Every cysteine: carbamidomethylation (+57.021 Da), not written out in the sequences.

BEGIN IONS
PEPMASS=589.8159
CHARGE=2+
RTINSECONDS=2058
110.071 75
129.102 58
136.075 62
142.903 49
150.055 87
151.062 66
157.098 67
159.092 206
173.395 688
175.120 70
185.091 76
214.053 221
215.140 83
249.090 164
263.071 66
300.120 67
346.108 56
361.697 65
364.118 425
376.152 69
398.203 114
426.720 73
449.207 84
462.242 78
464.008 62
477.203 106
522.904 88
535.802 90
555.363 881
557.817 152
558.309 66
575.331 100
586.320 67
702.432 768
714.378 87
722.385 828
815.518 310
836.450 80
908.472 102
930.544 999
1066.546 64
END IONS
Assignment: TM(ox)DLFPVIAR
Confidence: confident, 99%
Runners-up: nothing close
Elemental formula: C53H87N13O15S
Theoretical neutral mass: 1177.6165 Da
Precursor error: +0.6 ppm
Matched intensity: 54%
Cleavages seen: 5 of 9
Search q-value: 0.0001
Source protein: Acyl-homoserine lactone acylase QuiP (quiP, A0A0D8FX35)
Observed mass: 1177.617 Da
Marked peaks: 175.12 y1, 185.09 b2-CH4SO, 249.09 b2, 263.07 M(ox)D internal, 300.12 b3-CH4SO, 346.11 b3-H2O, 364.12 b3, 376.15 M(ox)DL internal, 449.21 a4, 477.20 b4, 555.36 y5, 557.82 precursor-CH4SO++, 702.43 y6, 815.52 y7, 930.54 y8

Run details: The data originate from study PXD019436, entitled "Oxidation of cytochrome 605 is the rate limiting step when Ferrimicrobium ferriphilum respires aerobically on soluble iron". The specimen is from Ferrimicrobium acidiphilum DSM 19497. Recorded for this sample: run type: fraction series; strain: DSM 19497; material: cells; fraction: basic reverse phase fraction 11. The peptides come from proteins digested with trypsin. Setup: Orbitrap Fusion, HCD.